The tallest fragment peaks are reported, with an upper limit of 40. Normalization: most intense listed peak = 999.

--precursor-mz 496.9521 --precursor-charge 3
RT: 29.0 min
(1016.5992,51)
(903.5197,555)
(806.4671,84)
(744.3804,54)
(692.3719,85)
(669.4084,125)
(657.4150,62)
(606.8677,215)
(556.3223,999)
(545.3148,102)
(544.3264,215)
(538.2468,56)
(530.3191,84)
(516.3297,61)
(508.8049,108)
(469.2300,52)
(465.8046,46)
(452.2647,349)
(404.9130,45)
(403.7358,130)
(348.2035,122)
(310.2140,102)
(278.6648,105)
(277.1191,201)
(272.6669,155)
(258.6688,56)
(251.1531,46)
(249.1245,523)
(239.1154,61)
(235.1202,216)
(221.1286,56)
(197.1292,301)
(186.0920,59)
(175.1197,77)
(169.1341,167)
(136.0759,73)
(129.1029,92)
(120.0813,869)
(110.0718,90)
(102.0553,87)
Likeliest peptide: FEPVLPHIPGQVR
Chance of being right: 99%
Could also be: nothing close
PTMs: none
Calculated mass: 1487.8249 Da
Error: +6.4 ppm
Explained intensity: 84%
Taxon: Nitratidesulfovibrio vulgaris
Observed mass: 1487.834 Da
Assigned peaks:
ion	m/z
immonium E	102.06
immonium H	110.07
immonium F	120.08
int. PV-CO	169.13
y1	175.12
int. PV	197.13
int. PH	235.12
a2	249.12
int. HI	251.15
b2	277.12
y5(2+)	278.66
int. PVL	310.21
int. LPH	348.20
y7(2+)	403.74
y11(3+)	404.91
y8(2+)	452.26
y9(2+)	508.80
int. PVLPH	544.33
y5	556.32
y11(2+)	606.87
int. PVLPHI	657.42
y6	669.41
y7	806.47
y8	903.52
y9	1016.60

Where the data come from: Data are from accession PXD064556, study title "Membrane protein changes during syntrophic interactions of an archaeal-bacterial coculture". The study's record names Nitratidesulfovibrio vulgaris str. Hildenborough and Methanococcus maripaludis S2. The sample: material: whole cells; medium: CCMA medium, anaerobic, 37 °C; time: stationary phase. Enzyme used for proteolysis: trypsin. The spectra come from Orbitrap Exploris 480, and fragmentation was by HCD.